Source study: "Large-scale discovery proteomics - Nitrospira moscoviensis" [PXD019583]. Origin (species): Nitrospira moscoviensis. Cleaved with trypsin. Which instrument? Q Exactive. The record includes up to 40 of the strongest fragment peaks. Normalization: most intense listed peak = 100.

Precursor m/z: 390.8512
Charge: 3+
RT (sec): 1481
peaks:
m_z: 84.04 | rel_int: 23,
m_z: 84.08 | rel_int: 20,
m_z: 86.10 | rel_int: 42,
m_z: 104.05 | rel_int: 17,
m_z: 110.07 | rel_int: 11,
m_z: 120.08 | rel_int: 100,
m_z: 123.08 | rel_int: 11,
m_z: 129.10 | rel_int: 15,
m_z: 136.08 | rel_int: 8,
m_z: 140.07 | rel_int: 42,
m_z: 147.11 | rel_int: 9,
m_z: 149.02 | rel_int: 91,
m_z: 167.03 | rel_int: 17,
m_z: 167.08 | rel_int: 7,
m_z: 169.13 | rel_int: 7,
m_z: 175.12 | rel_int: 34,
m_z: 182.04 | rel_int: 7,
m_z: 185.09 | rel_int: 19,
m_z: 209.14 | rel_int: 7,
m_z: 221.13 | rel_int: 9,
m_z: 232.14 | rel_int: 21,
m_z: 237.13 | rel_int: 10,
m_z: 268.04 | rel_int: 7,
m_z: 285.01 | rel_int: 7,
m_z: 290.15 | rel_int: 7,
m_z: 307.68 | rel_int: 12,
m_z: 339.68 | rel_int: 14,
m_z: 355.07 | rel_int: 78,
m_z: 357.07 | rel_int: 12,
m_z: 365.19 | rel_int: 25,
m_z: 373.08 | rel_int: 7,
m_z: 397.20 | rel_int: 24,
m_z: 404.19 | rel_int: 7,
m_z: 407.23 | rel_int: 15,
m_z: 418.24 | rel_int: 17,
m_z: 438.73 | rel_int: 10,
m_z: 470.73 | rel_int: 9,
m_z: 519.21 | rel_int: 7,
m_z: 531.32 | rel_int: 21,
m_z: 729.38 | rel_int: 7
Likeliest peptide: ETFDM[Oxidation]IKDR
How sure: 99%
Mods: oxidation on M5
Bond coverage: 7 of 8
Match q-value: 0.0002
Precursor neutral mass: 1169.532 Da
Fragment annotation:
m/z 120.08: imm F
m/z 86.10: imm L/I
m/z 175.12: y1
m/z 365.19: y6-64^2
m/z 397.20: y6^2
m/z 84.04: imm E-18
m/z 531.32: y4
m/z 84.08: imm K-17
m/z 104.05: imm M
m/z 418.24: y3
m/z 339.68: y5^2
m/z 307.68: y5-64^2
m/z 438.73: y7-64^2
m/z 470.73: y7^2
m/z 290.15: y2